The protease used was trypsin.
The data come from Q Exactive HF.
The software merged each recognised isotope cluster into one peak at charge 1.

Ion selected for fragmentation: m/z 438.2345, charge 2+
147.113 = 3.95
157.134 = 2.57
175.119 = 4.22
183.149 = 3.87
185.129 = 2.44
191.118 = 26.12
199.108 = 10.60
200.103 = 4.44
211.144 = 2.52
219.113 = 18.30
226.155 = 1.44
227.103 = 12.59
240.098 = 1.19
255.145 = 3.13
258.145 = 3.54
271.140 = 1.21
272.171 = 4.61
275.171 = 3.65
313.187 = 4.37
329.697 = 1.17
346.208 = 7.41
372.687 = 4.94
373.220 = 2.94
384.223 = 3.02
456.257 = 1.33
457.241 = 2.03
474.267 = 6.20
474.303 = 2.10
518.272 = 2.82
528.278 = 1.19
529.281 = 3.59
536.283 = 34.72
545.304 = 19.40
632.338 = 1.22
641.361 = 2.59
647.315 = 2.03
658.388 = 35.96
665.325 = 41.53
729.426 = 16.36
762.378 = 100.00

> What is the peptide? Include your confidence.
LPEYTPR
Confidence: very high, 99%

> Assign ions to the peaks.
175.119 -> y1; 183.149 -> a2; 199.108 -> internal TP; 211.144 -> b2; 227.103 -> internal PE; 255.145 -> y2-NH3; 272.171 -> y2; 372.687 -> y6-H2O^2; 373.220 -> y3; 518.272 -> y4-H2O; 536.283 -> y4; 647.315 -> y5-H2O; 665.325 -> y5; 762.378 -> y6

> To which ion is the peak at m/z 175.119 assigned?
Peak m/z 175.119 -> y1: the last residue (R), charge 1+.

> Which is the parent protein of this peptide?
Protein RCC2 (Rcc2, Q8BK67), residues 512 to 518.

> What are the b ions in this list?
b2.